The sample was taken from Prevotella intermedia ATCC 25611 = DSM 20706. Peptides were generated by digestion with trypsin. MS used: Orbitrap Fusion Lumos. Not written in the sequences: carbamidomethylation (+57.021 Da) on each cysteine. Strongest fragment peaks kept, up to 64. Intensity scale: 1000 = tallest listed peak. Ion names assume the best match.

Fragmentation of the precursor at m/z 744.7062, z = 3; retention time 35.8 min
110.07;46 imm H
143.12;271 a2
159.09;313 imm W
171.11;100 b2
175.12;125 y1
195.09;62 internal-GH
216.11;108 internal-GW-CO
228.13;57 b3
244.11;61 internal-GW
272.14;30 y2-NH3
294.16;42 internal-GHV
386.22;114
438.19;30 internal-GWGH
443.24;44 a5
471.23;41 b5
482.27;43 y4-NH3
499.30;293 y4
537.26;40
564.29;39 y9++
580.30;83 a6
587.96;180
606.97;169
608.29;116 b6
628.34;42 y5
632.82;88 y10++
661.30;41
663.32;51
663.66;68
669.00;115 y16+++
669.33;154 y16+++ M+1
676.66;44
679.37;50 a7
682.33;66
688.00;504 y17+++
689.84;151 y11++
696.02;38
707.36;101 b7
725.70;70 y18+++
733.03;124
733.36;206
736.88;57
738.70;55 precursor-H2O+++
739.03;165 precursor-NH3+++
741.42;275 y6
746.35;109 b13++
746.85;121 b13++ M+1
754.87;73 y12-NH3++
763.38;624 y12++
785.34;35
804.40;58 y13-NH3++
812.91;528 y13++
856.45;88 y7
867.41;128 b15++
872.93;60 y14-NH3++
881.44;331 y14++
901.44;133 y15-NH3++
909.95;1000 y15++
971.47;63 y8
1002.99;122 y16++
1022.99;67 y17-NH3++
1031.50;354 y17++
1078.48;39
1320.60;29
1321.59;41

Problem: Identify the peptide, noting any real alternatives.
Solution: GLGWGHVFNHRDDLEPINR
Probability correct: 0.99
Other possibilities: none